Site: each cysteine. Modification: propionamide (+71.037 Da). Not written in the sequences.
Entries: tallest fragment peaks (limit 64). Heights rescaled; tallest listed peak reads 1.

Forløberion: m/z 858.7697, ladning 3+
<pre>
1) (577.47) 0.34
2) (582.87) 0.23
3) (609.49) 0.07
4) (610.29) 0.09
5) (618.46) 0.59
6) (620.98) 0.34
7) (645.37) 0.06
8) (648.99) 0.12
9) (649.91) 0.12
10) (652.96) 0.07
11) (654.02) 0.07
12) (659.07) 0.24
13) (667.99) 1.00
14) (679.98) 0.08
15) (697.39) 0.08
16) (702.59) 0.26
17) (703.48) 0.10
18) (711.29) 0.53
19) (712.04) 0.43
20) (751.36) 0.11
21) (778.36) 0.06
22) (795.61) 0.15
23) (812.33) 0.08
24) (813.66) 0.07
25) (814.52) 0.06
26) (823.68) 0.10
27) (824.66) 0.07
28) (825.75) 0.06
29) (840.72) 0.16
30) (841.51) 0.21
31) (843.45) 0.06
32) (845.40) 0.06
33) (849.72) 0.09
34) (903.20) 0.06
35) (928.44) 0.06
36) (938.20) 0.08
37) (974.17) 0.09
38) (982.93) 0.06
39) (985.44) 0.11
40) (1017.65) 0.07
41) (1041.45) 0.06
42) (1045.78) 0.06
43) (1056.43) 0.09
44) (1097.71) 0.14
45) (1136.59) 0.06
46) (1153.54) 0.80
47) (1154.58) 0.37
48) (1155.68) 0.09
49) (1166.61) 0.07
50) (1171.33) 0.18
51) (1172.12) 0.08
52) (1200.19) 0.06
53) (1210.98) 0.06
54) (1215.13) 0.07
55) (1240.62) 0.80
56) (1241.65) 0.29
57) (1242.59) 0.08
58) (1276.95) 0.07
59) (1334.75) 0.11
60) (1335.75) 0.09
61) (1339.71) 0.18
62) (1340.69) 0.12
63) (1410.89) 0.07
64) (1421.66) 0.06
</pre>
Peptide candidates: {"VDRPAAPASGGNAAVSPAGGTFELFSK": "almost certain"}
Modifications: none; Molecular formula: C113H176N32O37; Explained intensity: 70%; Backbone bonds with an ion: 11 of 26; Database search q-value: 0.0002; Neutral mass: 2573.287 Da; Order not fixed by the main ion series: V1-A6, P7-A8, S9-A13, G20-L24, S26-K27
Peaks accounted for:
577.47 y11++
582.87 b13++
610.29 b6
618.46 b14++
620.98 y12++
659.07 b15-H2O++
667.99 b15++
702.59 b16-H2O++
711.29 b16++
751.36 b17-NH3++ or b17-H2O++
778.36 b8
795.61 b18++
843.45 b20-H2O++
928.44 y8
974.17 y21-H2O++
982.93 y21++
985.44 y9
1056.43 y10
1097.71 b24++
1153.54 y11
1154.58 y11 isotope
1171.33 b25++
1240.62 y12
1241.65 y12 isotope
1334.75 b15
1335.75 b15 isotope
1339.71 y13
1340.69 y13 isotope
1421.66 b16

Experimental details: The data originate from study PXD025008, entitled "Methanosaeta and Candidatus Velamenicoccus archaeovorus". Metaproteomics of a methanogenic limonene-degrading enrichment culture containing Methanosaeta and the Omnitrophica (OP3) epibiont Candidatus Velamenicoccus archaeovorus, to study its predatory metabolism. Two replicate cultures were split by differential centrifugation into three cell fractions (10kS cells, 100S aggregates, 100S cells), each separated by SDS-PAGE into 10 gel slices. Conditions of this sample: run type: fraction series; organism: Methanosaeta and Candidatus Velamenicoccus archaeovorus (enrichment culture); material: cells; medium: methanogenic medium with limonene as carbon source; extract: 10 000 S pellet (10kS cells); fraction: gel slice 02. Protein cleavage by trypsin. Fragment spectra were generated by CID and measured on LTQ Orbitrap Velos. Fragment masses are of low resolution, good to about 0.5 m/z.